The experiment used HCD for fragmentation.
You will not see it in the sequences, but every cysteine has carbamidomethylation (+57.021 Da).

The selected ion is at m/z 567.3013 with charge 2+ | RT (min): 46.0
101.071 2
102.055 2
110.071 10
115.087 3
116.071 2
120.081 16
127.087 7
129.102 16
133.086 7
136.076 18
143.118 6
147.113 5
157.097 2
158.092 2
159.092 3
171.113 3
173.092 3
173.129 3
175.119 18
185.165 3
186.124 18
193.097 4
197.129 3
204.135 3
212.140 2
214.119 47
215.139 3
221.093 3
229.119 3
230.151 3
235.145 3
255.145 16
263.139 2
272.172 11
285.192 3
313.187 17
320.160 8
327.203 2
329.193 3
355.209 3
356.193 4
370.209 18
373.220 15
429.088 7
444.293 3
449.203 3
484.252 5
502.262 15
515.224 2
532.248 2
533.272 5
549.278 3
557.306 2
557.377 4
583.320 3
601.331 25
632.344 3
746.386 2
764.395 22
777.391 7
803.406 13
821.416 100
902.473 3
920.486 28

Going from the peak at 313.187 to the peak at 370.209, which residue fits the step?
It works out to 57.022, which fits glycine (G) (residue mass 57.021).

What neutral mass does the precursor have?
Take the m/z, subtract 1.00728, multiply what remains by 2, and you get 1132.588 Da.

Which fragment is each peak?
175.119: y1
272.172: y2
373.220: y3
502.262: y4
601.331: y5
764.395: y6
821.416: y7
920.486: y8
214.119: b2
313.187: b3
370.209: b4
533.272: b5
632.344: b6
158.092: y1-NH3
255.145: y2-NH3
355.209: y3-H2O
356.193: y3-NH3
484.252: y4-H2O
583.320: y5-H2O
746.386: y6-H2O
803.406: y7-H2O
902.473: y8-H2O
186.124: a2
285.192: a3
129.102: int VG-CO
157.097: int VG
193.097: int GY-CO
221.093: int GY
229.119: int VE
235.145: int YV-CO
263.139: int YV
320.160: int VGY
449.203: int GYVE
102.055: immonium E
136.076: immonium Y

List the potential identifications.
(carb)-GIVGYVETPR (almost certain, 99%)